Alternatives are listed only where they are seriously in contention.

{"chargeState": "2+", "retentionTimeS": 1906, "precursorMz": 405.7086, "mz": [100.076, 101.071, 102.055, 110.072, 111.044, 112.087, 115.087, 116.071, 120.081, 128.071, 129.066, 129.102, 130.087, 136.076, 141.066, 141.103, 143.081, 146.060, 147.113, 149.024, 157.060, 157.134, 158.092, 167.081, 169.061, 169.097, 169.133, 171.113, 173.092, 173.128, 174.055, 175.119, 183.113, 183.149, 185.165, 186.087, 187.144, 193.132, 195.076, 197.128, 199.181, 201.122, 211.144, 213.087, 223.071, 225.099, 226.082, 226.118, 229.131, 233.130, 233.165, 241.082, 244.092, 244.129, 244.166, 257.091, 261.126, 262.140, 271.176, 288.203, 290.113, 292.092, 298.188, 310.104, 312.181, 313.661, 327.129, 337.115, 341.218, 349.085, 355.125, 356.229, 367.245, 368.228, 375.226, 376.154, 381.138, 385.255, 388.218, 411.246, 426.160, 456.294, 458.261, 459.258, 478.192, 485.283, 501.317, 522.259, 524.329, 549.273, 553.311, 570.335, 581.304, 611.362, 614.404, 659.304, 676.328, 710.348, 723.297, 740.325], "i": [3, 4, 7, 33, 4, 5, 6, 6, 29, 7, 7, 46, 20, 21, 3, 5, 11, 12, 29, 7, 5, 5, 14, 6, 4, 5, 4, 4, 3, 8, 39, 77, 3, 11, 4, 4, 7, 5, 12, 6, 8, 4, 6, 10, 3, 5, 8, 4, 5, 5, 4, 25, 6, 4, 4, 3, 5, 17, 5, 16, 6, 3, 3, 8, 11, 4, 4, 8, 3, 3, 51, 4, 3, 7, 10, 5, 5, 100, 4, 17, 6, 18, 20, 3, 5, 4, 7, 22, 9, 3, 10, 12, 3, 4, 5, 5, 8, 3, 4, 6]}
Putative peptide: [Gln->pyro-Glu]-QENAPIR, probability 0.99
Formula: C34H55N11O12
Precursor mass error: -0.6 ppm
Intensity explained: 37%
Bonds covered: 5 of 6
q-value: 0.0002
Measured neutral mass: 809.403 Da
Fragment annotation: 101.071 (immonium Q), 102.055 (immonium E), 112.087 (immonium R-NH3), 158.092 (y1-NH3+), 175.119 (y1+), 213.087 (a2+), 223.071 (b2-H2O+), 241.082 (b2+), 271.176 (y2-NH3+), 288.203 (y2+), 327.129 (a3+), 337.115 (b3-H2O+), 355.125 (b3+), 367.245 (y3-H2O+), 368.228 (y3-NH3+), 385.255 (y3+), 426.160 (b4+), 456.294 (y4+), 553.311 (y5-NH3+), 570.335 (y5+)

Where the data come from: The sample was taken from Drosophila melanogaster. Proteins were proteolysed with trypsin. Recorded with HCD fragmentation (instrument: Q Exactive).